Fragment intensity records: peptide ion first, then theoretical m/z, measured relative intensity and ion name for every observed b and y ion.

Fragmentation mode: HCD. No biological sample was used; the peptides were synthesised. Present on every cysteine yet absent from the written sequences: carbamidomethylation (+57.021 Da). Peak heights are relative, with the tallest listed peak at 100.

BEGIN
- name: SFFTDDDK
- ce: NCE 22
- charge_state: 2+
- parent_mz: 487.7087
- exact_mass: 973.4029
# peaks
147.113 -- 1 y1
235.108 -- 41 b2
262.140 -- 4 y2
370.659 -- 8 y6²⁺
377.167 -- 1 y3
382.176 -- 4 b3
444.193 -- 4 y7²⁺
483.224 -- 1 b4
492.194 -- 5 y4
593.241 -- 23 y5
598.251 -- 1 b5
713.278 -- 1 b6
740.310 -- 100 y6
887.378 -- 1 y7
END

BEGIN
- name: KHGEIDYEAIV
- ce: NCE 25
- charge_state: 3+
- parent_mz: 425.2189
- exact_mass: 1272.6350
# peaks
118.086 -- 69 y1
231.170 -- 6 y2
266.161 -- 2 b2
340.672 -- 1 b6²⁺
422.203 -- 8 b7²⁺
452.225 -- 2 b4
486.725 -- 38 b8²⁺
522.243 -- 100 b9²⁺
565.309 -- 6 b5
578.785 -- 16 b10²⁺
680.336 -- 5 b6
843.400 -- 3 b7
972.442 -- 10 b8
1043.479 -- 39 b9
END

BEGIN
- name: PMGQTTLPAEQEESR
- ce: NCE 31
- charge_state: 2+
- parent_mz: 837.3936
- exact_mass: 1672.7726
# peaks
175.119 -- 2 y1
229.101 -- 10 b2
262.151 -- 7 y2
286.122 -- 7 b3
391.194 -- 3 y3
414.181 -- 15 b4
473.217 -- 2 y8²⁺
515.228 -- 4 b5
520.236 -- 2 y4
529.759 -- 1 y9²⁺
616.276 -- 3 b6
648.295 -- 6 y5
729.360 -- 4 b7
777.337 -- 3 y6
788.867 -- 1 y14²⁺
848.374 -- 5 y7
945.427 -- 100 y8
1058.511 -- 17 y9
1159.559 -- 20 y10
1260.607 -- 19 y11
1388.665 -- 2 y12
1445.687 -- 17 y13
1576.727 -- 3 y14
END

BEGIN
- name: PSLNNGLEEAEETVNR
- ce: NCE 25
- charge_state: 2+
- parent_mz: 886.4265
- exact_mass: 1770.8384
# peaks
175.119 -- 11 y1
185.092 -- 13 b2
289.162 -- 23 y2
298.176 -- 18 b3
388.230 -- 13 y3
412.219 -- 27 b4
489.278 -- 34 y4
526.262 -- 25 b5
583.283 -- 4 b6
618.321 -- 33 y5
696.367 -- 24 b7
737.842 -- 4 y13²⁺
747.363 -- 39 y6
794.384 -- 37 y14²⁺
818.400 -- 55 y7
825.410 -- 20 b8
837.900 -- 14 y15²⁺
947.443 -- 66 y8
954.453 -- 18 b9
1025.490 -- 12 b10
1076.485 -- 100 y9
1154.532 -- 11 b11
1189.570 -- 26 y10
1246.591 -- 55 y11
1283.575 -- 13 b12
1360.634 -- 30 y12
1474.677 -- 28 y13
END

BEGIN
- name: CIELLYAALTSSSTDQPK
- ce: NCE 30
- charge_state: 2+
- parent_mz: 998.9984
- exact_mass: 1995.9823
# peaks
147.113 -- 3 y1
244.166 -- 45 y2
274.122 -- 45 b2
372.224 -- 15 y3
403.165 -- 100 b3
487.251 -- 8 y4
516.249 -- 63 b4
588.299 -- 14 y5
629.333 -- 21 b5
675.331 -- 14 y6
762.363 -- 19 y7
792.396 -- 8 b6
849.395 -- 31 y8
863.433 -- 11 b7
934.470 -- 12 b8
950.443 -- 48 y9
1063.527 -- 34 y10
1134.564 -- 48 y11
1205.601 -- 36 y12
1368.664 -- 50 y13
1481.748 -- 15 y14
1594.832 -- 3 y15
END

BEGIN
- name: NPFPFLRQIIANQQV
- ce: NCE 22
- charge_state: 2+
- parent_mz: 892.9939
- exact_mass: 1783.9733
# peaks
212.103 -- 19 b2
246.145 -- 26 y2
359.171 -- 59 b3
374.203 -- 20 y3
456.224 -- 1 b4
488.246 -- 28 y4
557.314 -- 1 b9²⁺
559.283 -- 50 y5
603.293 -- 3 b5
613.856 -- 1 b10²⁺
649.374 -- 3 b11²⁺
672.367 -- 27 y6
706.396 -- 8 b12²⁺
713.912 -- 15 y12²⁺
716.377 -- 6 b6
770.425 -- 46 b13²⁺
785.452 -- 3 y7
787.446 -- 52 y13²⁺
834.454 -- 100 b14²⁺
835.972 -- 21 y14²⁺
872.478 -- 6 b7
913.510 -- 3 y8
1000.536 -- 6 b8
1069.611 -- 8 y9
1113.620 -- 30 b9
1182.695 -- 4 y10
1226.704 -- 61 b10
1297.742 -- 31 b11
1329.764 -- 2 y11
1411.784 -- 18 b12
1426.817 -- 48 y12
1539.843 -- 14 b13
1573.885 -- 3 y13
END

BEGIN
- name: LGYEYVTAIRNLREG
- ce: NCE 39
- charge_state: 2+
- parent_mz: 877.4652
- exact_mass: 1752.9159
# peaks
171.113 -- 44 b2
334.176 -- 100 b3
361.183 -- 22 y3
429.251 -- 11 y7²⁺
463.219 -- 70 b4
464.770 -- 16 y8²⁺
474.267 -- 32 y4
515.294 -- 15 y9²⁺
564.828 -- 10 y10²⁺
588.310 -- 45 y5
626.282 -- 20 b5
646.359 -- 75 y11²⁺
744.411 -- 13 y6
775.428 -- 26 b13²⁺
792.412 -- 14 y13²⁺
820.923 -- 17 y14²⁺
1029.580 -- 19 y9
1128.648 -- 17 y10
1291.712 -- 15 y11
END

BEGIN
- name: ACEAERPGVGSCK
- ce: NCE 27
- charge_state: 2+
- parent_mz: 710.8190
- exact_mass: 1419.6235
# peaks
147.113 -- 29 y1
232.075 -- 58 b2
307.143 -- 39 y2
361.118 -- 23 b3
394.175 -- 17 y3
432.155 -- 17 b4
451.197 -- 39 y4
530.764 -- 34 y10²⁺
561.197 -- 13 b5
595.285 -- 36 y11²⁺
675.300 -- 53 y12²⁺
704.340 -- 100 y7
717.298 -- 80 b6
860.441 -- 51 y8
970.441 -- 50 b9
989.483 -- 31 y9
1027.463 -- 17 b10
1060.520 -- 42 y10
1114.495 -- 29 b11
1189.563 -- 57 y11
1274.525 -- 35 b12
END

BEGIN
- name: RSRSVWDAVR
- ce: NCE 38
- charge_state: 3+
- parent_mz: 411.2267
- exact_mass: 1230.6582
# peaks
175.119 -- 49 y1
200.624 -- 13 b3²⁺
244.140 -- 11 b2
274.187 -- 7 y2
293.675 -- 2 b5²⁺
345.224 -- 50 y3
386.714 -- 5 b6²⁺
444.228 -- 100 b7²⁺
460.251 -- 39 y4
479.746 -- 13 b8²⁺
494.770 -- 1 y8²⁺
529.281 -- 2 b9²⁺
538.286 -- 8 y9²⁺
586.342 -- 1 b5
646.331 -- 21 y5
745.399 -- 4 y6
772.421 -- 1 b6
832.431 -- 3 y7
887.448 -- 1 b7
958.485 -- 1 b8
END

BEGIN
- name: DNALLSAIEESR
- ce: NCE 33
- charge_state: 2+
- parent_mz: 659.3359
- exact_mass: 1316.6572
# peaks
175.119 -- 10 y1
230.077 -- 68 b2
262.151 -- 9 y2
301.114 -- 100 b3
391.194 -- 9 y3
414.198 -- 25 b4
452.740 -- 1 y8²⁺
520.236 -- 14 y4
527.282 -- 4 b5
614.314 -- 1 b6
633.320 -- 21 y5
685.352 -- 1 b7
704.357 -- 24 y6
791.389 -- 96 y7
904.473 -- 76 y8
1017.557 -- 25 y9
1088.595 -- 9 y10
END